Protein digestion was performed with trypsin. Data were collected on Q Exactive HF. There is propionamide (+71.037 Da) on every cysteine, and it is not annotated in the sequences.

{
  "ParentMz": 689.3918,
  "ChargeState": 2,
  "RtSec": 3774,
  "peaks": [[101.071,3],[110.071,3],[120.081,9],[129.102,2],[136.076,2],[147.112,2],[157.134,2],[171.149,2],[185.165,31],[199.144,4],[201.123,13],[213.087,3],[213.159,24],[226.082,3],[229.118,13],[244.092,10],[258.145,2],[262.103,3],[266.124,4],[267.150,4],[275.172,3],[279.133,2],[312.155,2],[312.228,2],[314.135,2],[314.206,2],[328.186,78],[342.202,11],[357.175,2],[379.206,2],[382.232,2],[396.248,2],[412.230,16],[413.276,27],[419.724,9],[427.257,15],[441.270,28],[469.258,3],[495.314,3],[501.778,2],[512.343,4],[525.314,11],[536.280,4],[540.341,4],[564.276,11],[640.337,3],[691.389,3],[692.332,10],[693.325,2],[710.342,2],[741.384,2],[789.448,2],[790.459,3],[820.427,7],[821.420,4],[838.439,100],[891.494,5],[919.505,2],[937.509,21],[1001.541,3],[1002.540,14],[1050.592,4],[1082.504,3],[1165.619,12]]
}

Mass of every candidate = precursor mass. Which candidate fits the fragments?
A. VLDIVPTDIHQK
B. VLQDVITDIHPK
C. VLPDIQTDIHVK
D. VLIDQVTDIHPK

Answer A: VLDIVPTDIHQK. b and y ion matches: 16 for A, 4 for B, 3 for C and 6 for D.

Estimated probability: 0.99
Fragment assignments:
101.07 immonium Q
110.07 immonium H
129.10 y1-H2O
147.11 y1
185.17 a2
201.12 int(LD-CO)
213.16 b2
229.12 int(LD)
258.15 y2-NH3
266.12 int(HQ)
275.17 y2
314.14 int(PTD)
328.19 b3
342.20 int(LDI)
379.21 int(IHQ)
412.23 y3
413.28 a4
419.72 y7 2+
441.27 b4
469.26 y8 2+
512.34 a5
525.31 y4
540.34 b5
564.28 int(PTDIH)
640.34 y5
692.33 int(PTDIHQ)
741.38 y6
820.43 y7-H2O
821.42 y7-NH3
838.44 y7
919.51 y8-H2O
937.51 y8
1050.59 y9
1165.62 y10